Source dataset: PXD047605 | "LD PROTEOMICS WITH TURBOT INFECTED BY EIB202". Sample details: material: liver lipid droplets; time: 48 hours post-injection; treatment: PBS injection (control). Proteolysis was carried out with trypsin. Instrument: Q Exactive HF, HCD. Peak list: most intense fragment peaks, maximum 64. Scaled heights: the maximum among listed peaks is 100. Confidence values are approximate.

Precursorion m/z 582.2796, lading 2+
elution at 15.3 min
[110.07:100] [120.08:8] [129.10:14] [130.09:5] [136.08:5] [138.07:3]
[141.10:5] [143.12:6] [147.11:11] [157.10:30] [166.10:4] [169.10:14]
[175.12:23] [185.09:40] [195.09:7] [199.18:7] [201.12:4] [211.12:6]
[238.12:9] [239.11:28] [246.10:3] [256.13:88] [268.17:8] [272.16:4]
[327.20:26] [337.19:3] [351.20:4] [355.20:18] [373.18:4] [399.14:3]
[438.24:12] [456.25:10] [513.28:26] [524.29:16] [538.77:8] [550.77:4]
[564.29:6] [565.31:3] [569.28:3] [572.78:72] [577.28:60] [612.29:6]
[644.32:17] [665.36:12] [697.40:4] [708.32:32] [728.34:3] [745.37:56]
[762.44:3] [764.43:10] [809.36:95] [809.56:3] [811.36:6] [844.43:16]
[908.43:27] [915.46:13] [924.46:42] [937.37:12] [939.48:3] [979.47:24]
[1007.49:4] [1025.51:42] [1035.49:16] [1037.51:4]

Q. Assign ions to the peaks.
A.
y1 175.12
y5 577.28
y6 708.32
y7 809.36
y8 908.43
y9 979.47
y10++ 538.77
b2 185.09
b3 256.13
b4 355.20
b5 456.25
y5-CH4SO 513.28
y6-CH4SO 644.32
y7-CH4SO 745.37
y8-CH4SO 844.43
b3-H2O 238.12
b4-H2O 337.19
b5-H2O 438.24
b6-H2O 569.28
a2 157.10
a4 327.20
internal PA-CO 141.10
internal PA 169.10
internal VT 201.12
internal PAV 268.17

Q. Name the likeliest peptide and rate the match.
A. SPAVTMPTM(ox)GR - very high, 99%

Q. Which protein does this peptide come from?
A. Methylmalonate-semialdehyde/malonate-semialdehyde dehydrogenase [acylating], mitochondrial (ALDH6A1, A0A8D2ZRA8), residues 531 to 541; the same sequence is also encoded elsewhere (other genes: 4).

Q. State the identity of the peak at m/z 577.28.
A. The m/z 577.28 peak is y5, meaning the last 5 residues (PTMGR), charge 1+.

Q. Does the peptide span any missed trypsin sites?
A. No missed cleavages.

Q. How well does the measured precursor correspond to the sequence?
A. Calc. m/z 582.2810, error -2.4 ppm.